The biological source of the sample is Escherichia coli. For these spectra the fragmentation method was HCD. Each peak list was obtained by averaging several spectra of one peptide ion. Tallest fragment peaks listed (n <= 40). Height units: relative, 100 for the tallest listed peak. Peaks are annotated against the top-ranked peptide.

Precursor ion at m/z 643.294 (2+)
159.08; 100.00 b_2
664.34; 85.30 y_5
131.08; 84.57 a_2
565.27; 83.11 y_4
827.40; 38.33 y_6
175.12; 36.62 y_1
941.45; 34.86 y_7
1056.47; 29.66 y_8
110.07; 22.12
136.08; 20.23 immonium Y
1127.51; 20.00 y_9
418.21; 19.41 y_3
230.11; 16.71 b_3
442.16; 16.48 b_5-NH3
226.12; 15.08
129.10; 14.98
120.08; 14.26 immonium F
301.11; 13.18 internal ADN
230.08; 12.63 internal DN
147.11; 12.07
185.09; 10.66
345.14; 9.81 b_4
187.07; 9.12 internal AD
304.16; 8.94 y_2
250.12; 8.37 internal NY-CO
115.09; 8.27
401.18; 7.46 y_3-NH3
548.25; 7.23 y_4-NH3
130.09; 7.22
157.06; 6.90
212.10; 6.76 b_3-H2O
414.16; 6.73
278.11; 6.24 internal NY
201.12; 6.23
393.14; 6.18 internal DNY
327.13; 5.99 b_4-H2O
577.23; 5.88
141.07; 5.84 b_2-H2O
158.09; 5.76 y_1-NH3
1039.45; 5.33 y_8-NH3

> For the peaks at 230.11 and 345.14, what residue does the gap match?
The residue matching the gap of 115.03 is aspartate (D), residue mass 115.03.

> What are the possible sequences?
SAADNYVFNER
Confidence in the match: near certain, 99%

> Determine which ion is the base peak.
The identity of the m/z 159.08 peak is b_2: the first 2 residues (SA), charge 1+.

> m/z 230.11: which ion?
m/z 230.11 is due to b_3, that is, the first 3 residues (SAA), charge 1+.